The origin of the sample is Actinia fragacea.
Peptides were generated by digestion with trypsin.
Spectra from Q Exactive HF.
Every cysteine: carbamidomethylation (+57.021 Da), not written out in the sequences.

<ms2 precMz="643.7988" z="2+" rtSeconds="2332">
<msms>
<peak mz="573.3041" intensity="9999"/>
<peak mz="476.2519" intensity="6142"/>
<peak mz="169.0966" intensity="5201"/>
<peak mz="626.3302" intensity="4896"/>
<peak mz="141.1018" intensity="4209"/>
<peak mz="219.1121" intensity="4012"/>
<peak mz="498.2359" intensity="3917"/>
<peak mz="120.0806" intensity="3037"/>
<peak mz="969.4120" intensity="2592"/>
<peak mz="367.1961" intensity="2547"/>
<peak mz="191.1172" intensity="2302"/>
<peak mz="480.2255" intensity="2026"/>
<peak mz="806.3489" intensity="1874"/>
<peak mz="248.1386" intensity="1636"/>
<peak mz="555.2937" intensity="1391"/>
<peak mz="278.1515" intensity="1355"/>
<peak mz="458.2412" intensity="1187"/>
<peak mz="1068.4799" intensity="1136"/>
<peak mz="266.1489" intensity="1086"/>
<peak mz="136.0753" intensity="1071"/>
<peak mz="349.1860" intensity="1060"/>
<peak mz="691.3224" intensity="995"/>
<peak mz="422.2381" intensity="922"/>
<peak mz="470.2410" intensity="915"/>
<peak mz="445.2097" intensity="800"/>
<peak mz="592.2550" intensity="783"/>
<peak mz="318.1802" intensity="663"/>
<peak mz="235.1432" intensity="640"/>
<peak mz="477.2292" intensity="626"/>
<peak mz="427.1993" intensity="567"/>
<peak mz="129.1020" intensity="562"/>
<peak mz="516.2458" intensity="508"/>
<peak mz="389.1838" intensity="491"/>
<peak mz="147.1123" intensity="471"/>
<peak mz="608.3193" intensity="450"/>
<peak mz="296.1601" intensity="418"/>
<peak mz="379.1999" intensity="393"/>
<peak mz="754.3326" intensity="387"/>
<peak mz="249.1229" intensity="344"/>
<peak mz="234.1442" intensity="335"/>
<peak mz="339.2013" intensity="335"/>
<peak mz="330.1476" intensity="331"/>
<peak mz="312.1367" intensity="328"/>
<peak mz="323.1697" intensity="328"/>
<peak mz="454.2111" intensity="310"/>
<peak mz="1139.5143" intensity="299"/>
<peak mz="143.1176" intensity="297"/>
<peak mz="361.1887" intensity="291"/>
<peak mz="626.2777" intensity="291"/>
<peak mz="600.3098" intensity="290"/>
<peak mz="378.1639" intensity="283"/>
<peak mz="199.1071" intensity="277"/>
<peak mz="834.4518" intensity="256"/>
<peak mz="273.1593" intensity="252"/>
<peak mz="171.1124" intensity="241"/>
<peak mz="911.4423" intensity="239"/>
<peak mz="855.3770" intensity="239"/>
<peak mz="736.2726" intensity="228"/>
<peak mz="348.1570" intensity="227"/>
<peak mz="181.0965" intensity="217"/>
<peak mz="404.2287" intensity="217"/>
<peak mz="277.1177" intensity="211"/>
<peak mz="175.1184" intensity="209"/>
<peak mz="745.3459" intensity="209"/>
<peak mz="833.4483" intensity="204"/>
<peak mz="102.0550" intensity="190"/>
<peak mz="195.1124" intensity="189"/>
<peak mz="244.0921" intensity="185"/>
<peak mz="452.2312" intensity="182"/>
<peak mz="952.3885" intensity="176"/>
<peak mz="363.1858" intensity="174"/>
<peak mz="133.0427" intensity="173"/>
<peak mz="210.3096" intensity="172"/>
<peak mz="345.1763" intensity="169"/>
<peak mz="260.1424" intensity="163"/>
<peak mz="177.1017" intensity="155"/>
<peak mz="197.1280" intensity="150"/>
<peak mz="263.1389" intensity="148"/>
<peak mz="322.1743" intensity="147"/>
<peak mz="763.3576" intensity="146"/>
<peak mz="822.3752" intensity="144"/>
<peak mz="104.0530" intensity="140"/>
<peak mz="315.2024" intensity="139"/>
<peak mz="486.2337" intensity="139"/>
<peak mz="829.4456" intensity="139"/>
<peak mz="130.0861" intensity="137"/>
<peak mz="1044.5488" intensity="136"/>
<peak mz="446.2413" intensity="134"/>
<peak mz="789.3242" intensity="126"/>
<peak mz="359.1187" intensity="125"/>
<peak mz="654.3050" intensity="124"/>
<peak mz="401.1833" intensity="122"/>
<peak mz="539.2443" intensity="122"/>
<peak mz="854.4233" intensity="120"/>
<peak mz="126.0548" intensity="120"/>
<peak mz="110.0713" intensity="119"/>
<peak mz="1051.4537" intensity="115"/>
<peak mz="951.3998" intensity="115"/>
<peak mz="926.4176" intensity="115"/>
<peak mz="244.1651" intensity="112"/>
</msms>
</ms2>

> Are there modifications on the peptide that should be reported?
Nope.

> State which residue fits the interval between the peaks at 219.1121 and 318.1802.
The gap is 99.0681, which matches valine (V), residue mass 99.0684.

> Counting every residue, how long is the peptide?
Residue count: 11.

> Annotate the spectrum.
147.11 y1 +K | 234.14 y2 +S | 363.19 y3 +E | 477.23 y4 +N | 592.26 y5 +D | 691.32 y6 +V | 806.35 y7 +D | 969.41 y8 +Y | 1068.48 y9 +V | 1139.51 y10 +A | 219.11 b2 +FA | 318.18 b3 +V | 129.10 y1-H2O | 130.09 y1-NH3 | 345.18 y3-H2O | 789.32 y7-NH3 | 951.40 y8-H2O | 952.39 y8-NH3 | 1051.45 y9-NH3 | 191.12 a2 | 359.12 internal-DNE | 378.16 internal-VYD | 102.06 imm(E) | 120.08 imm(F) | 136.08 imm(Y)

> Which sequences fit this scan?
FAVYDVDNESK
Reliability: 99%

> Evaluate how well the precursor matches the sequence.
Taking 643.7986 as the calculated m/z, the error equals +0.3 ppm.